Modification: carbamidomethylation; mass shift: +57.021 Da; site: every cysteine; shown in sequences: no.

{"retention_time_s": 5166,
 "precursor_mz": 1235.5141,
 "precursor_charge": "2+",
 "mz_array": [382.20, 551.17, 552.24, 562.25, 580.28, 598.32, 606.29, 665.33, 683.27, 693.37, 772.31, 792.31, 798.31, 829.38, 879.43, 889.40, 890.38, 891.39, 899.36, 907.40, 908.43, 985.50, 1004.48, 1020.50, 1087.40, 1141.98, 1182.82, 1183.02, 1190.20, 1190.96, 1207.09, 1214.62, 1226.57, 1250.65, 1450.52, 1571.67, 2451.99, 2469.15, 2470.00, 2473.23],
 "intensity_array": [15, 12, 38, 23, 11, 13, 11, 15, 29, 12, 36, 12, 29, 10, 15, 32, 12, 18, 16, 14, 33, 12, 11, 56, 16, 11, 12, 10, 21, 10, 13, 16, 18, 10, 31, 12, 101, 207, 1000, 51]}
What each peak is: 552.24 is y4; 683.27 is y5 +M; 798.31 is y6 +D; 899.36 is y7 +T; 1450.52 is y12; 1020.50 is b9; 1571.67 is b14; 562.25 is b5-NH3; 889.40 is b8-H2O; 890.38 is b8-NH3; 2470.00 is parent
Likeliest peptide: TSYNLNDVLSEM[Oxidation]GMTDMFDDR
ID confidence: 0.85
Next best: TSYNLNDVLSEMGM[Oxidation]TDMFDDR (prob. 0.05)
Modified residues: oxidation on M12
Elemental formula: C101H156N26O40S3
Cleavages seen: 5 of 20
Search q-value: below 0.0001
Source protein: Thyroxine-binding globulin (LOC116057263, A0A8D0AXP5)
Location: 296-316
Residues the ladder does not order: T1-L9, S10-M14, F18-R21

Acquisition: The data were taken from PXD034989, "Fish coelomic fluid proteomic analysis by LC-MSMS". Digested with trypsin. The experiment used timsTOF Pro as its mass spectrometer.